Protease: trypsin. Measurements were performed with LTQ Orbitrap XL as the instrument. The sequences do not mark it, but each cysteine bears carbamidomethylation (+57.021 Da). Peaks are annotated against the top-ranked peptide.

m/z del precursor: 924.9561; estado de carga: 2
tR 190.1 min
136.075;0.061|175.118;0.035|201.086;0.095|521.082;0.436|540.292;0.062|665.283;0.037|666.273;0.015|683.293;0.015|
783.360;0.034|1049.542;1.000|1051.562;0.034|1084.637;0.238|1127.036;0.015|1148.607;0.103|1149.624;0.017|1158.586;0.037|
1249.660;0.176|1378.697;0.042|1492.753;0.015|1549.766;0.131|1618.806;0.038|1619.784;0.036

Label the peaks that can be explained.
ion	m/z
immonium Y	136.08
y1	175.12
b2	201.09
b7-H2O	683.29
b8-NH3	783.36
y9	1049.54
y10	1148.61
y11	1249.66
y12	1378.70
y13	1492.75
y14	1549.77

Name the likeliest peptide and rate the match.
EAVGNETVPAMYLLGER, 0.90

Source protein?
SPFH domain/Band 7 family protein (PP_4834, Q88DJ1), residues 232 to 248.